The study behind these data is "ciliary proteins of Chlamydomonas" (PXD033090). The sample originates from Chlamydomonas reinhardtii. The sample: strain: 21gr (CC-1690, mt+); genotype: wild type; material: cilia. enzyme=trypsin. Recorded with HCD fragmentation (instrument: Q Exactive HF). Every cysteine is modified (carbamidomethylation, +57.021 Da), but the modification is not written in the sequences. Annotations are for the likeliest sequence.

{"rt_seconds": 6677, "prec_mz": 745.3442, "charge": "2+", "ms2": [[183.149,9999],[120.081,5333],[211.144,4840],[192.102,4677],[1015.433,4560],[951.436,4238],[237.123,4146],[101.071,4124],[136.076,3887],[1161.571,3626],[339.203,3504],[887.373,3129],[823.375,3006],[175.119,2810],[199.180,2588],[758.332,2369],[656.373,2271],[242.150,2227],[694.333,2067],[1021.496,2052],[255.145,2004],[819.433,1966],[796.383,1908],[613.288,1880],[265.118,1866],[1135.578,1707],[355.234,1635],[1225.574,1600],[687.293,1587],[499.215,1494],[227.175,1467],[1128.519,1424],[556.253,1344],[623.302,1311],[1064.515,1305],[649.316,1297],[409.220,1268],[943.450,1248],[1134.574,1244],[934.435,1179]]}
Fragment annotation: 175.12: y1 +R; 409.22: y3 +YA; 556.25: y4 +M[+15.9949]; 687.29: y5 +M; 758.33: y6 +A; 887.37: y7 +E; 1015.43: y8 +Q; 1128.52: y9 +L; 1225.57: y10 +P; 613.29: y10++; 265.12: b2 +YT; 934.44: b8; 694.33: y6-CH4SO; 823.38: y7-CH4SO; 951.44: y8-CH4SO; 499.22: y8-H2O++; 1064.52: y9-CH4SO; 1161.57: y10-CH4SO; 237.12: a2; 339.20: internal-PLQ; 101.07: Q immonium; 136.08: Y immonium
Best hit: YTPLQEAMM[+15.9949]YAR (prob. 98%)
Formula: C65H100N16O20S2
Monoisotopic mass: 1488.6741 Da
Intensity explained: 53%
Cleavages seen: 9 of 11
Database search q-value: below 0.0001
Organism: Chlamydomonas reinhardtii
Stretches of unproven order: Y1-T2, Y10-A11